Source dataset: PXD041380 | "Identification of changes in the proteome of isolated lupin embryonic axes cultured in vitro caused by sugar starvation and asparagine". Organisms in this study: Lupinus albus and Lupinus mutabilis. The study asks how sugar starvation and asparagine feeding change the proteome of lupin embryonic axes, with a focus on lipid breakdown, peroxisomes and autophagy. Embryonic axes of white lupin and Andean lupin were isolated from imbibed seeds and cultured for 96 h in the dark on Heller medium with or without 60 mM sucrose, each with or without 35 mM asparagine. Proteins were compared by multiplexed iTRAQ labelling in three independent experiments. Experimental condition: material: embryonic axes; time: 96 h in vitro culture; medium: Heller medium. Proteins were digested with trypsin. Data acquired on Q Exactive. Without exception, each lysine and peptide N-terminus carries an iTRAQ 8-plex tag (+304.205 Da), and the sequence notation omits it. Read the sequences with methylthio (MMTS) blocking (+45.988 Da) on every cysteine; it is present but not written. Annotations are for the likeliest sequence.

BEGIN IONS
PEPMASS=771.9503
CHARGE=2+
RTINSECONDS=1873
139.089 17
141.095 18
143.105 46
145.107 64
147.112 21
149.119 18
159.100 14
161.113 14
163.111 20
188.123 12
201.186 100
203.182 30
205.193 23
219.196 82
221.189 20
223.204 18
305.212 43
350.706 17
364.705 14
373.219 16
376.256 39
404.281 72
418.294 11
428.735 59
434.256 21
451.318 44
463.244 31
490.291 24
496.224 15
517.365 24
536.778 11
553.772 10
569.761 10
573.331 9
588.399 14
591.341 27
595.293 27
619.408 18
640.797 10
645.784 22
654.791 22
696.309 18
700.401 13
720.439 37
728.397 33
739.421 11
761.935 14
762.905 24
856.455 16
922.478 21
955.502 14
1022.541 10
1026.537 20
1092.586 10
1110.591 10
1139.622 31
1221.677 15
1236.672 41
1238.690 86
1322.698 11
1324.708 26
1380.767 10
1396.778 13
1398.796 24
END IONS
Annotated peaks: intact tag 305.212, b1 404.281, y1 451.318, b2 517.365, b3 588.399, y4 739.421, y6 955.502, y7 1026.537, b8 1092.586, y8 1139.622
Proposed peptide: VIASESNSK, 90%
PTMs: only the fixed ones
Monoisotopic mass: 1541.8874 Da
Protein: Uncharacterized protein (LLUT_LOCUS34126, A0AAV1YG93)
Precursor neutral mass: 1541.886 Da
Stretches of unproven order: S4-E5, S6-S8